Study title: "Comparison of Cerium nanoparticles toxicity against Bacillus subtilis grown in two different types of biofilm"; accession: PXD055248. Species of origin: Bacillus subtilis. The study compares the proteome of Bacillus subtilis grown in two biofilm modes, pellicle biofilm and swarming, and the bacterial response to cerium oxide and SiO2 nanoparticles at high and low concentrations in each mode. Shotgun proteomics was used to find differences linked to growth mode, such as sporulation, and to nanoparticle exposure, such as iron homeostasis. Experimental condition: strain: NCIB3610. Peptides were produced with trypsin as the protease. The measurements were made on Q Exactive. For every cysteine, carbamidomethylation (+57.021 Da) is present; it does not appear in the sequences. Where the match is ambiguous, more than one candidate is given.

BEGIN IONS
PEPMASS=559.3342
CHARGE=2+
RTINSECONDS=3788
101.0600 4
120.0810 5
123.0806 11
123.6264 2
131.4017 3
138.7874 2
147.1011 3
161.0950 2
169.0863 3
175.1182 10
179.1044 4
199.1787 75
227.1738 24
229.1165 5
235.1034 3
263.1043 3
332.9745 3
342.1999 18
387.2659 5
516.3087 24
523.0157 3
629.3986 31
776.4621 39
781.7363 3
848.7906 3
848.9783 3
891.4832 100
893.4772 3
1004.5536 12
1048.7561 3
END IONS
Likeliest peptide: LLDFIEVLR
Probability correct: 99%
Elemental formula: C53H88N12O14 | Theoretical neutral mass: 1116.6543 Da | Explained intensity: 86% | Protein: Uncharacterized metallophosphoesterase-like protein YydB (yydB, Q45600) | Taxon: Bacillus subtilis | Observed mass: 1116.654 Da | Stretches of unproven order: V7-L8
Assigned peaks:
mz,ion
891.4832,y7
199.1787,a2
776.4621,y6
629.3986,y5
227.1738,b2
516.3087,y4
342.1999,b3
1004.5536,y8
175.1182,y1
120.0810,immonium F
387.2659,y3
229.1165,internal LD